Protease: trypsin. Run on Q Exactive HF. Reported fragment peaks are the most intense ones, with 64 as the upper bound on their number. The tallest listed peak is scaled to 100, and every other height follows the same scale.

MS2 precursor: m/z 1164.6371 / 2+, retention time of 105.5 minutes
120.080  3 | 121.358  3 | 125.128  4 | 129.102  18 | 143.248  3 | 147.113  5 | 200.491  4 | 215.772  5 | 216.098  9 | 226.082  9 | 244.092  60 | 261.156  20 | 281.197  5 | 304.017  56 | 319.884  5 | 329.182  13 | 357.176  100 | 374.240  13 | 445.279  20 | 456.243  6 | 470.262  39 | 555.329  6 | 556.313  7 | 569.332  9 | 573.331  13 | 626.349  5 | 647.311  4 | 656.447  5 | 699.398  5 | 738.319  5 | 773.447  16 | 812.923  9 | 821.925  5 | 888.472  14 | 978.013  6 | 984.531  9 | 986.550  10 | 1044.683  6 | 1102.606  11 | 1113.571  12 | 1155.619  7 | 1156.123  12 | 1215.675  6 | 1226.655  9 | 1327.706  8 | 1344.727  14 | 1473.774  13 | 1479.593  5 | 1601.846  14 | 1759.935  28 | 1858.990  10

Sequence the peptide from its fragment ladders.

For the precursor at m/z 1164.6371 in charge state 2+, the neutral mass is 2327.260 Da.

y series, C-terminal residue first, counted from water plus a proton (19.018):
y1 147.113: +128.095 = K
y2 261.156: +114.043 = N
y3 374.240: +113.084 = L/I
y4 445.279: +71.039 = A
y5 573.331: +128.052 = Q
y7 773.447: +200.116 = possibly L/I + S, or T + V
y8 888.472: +115.025 = D
y10 1102.606: +214.134 = possibly L/I + T
y11 1215.675: +113.069 = L/I
y12 1344.727: +129.052 = E
y13 1473.774: +129.047 = E
y? 1759.935: +286.161 = a gap, left open
y? 1858.990: +99.055 = V
Beyond the last y ion, up to the whole peptide (MH+): 469.28 = a gap, left open

b series, read from the N-terminus, beginning at a proton (1.007):
b2 244.092: +243.085 = possibly D + Q, or E + N, or G + W
b3 357.176: +113.084 = L/I
b4 470.262: +113.086 = L/I
b5 569.332: +99.070 = V
b6 626.349: +57.017 = G
b? 984.531: +358.182 = a gap, left open
b? 1113.571: +129.040 = E
b? 1226.655: +113.084 = L/I
b? 1327.706: +101.051 = T

Across the two ladders, b 626.349 to the complement of y 1473.774: 229.15 = possibly K + T
Across the two ladders, b 1327.706 to the complement of y 888.472: 113.10 = L/I

These steps get as far as [243.085]LLVG[229.15]EELTLD[200.116]QALNK, leaving the gaps open. Each L may be isoleucine.

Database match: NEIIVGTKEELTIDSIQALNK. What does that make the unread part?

Gap 243.085 -> NE (243.086)
Gap 229.15 -> TK (229.143)
Gap 200.116 -> SI (200.116)
Calculated mass 2327.258 Da; observed 2327.260 Da.

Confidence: 99%
Peak identities:
y1-H2O	129.10
y1	147.11
a2	216.10
b2-H2O	226.08
b2	244.09
y2	261.16
a3	329.18
b3	357.18
y3	374.24
y4	445.28
b4	470.26
y5-NH3	556.31
b5	569.33
y5	573.33
b6	626.35
y7	773.45
b15-H2O 2+	812.92
b15 2+	821.93
y8	888.47
b18 2+	978.01
b9	984.53
y18 2+	986.55
y10	1102.61
b10	1113.57
p-H2O 2+	1155.62
p-NH3 2+	1156.12
y11	1215.68
b11	1226.66
b12	1327.71
y12	1344.73
y13	1473.77
y14	1601.85
y16	1759.94
y17	1858.99